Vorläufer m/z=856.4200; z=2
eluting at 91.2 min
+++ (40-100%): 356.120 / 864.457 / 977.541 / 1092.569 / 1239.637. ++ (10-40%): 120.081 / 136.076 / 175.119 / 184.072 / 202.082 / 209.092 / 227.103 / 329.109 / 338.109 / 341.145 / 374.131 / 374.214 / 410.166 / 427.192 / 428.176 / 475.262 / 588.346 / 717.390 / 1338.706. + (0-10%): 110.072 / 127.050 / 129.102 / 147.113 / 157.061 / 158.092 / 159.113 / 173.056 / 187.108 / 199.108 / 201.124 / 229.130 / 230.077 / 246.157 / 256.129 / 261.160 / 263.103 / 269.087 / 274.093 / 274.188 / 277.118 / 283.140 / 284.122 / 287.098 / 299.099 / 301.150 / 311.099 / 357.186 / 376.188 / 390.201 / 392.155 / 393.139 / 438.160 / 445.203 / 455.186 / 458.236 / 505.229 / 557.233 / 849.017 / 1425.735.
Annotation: [(120.081, "imm F"), (158.092, "y1-NH3"), (159.113, "internal SV-CO"), (173.056, "b2"), (175.119, "y1"), (184.072, "internal NS-H2O"), (187.108, "internal SV"), (202.082, "internal NS"), (229.130, "y2-NH3"), (230.077, "internal DN"), (246.157, "y2"), (261.160, "internal IF"), (263.103, "internal FD"), (269.087, "b3-H2O"), (277.118, "internal FE"), (283.140, "internal NSV-H2O"), (287.098, "b3"), (301.150, "internal NSV"), (356.120, "b4-H2O"), (357.186, "y4-NH3"), (374.131, "b4"), (374.214, "y4"), (376.188, "internal FDI"), (390.201, "internal IFE"), (455.186, "b5-H2O"), (458.236, "y5-NH3"), (475.262, "y5"), (505.229, "internal DIFE"), (588.346, "y6"), (717.390, "y7"), (864.457, "y8"), (977.541, "y9"), (1092.569, "y10"), (1239.637, "y11"), (1338.706, "y12"), (1425.735, "y13")]
Sequences that fit:
- GDNSVFDIFELTGAAR (prob. 99%)
Modified residues: none
Molecular formula: C75H114N20O26
Monoisotopic mass: 1710.8213 Da
Precursor error: +2.4 ppm
Explained intensity: 73%
Bonds covered: 13 of 15
Protein: Thrombospondin-1 (THBS1, P07996)
Organism: Homo sapiens
Precursor neutral mass: 1710.825 Da

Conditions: Sample organism: Homo sapiens. Sample conditions: material: cell culture supernatant; extract: secreted protein fraction; treatment: interleukin 1-beta; method: data-dependent LC-MS/MS, Q Exactive, label-free. The fragmentation method was HCD.